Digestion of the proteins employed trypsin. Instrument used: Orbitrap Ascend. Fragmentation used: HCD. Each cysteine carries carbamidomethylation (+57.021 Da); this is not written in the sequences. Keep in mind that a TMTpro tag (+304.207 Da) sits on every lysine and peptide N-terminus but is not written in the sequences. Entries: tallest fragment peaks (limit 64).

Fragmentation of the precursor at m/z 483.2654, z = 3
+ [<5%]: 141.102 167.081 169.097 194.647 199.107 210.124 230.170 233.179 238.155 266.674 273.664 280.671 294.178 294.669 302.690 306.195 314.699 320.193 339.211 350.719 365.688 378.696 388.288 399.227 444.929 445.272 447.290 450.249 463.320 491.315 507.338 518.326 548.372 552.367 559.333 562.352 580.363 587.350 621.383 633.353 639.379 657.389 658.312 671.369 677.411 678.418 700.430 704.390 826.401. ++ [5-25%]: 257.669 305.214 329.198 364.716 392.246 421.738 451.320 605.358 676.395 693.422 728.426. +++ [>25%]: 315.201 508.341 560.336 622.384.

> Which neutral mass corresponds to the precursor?
1446.774 Da, which is the difference m/z − 1.00728 multiplied by 3.

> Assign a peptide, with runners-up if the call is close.
SVS(+79.97)PANGK
Posterior probability: 0.99

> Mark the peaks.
{"intact tag": 305.214, "b1": 392.246, "y1": 451.320, "a2": 463.320, "b2": 491.315, "y2": 508.341, "b3-H3PO4": 560.336, "y3-NH3": 605.358, "y3": 622.384, "b4-H3PO4": 657.389, "b3": 658.312, "y4-NH3": 676.395, "y4": 693.422, "b5-H3PO4": 728.426, "b5": 826.401}

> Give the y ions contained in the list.
y1, y2, y3 and y4.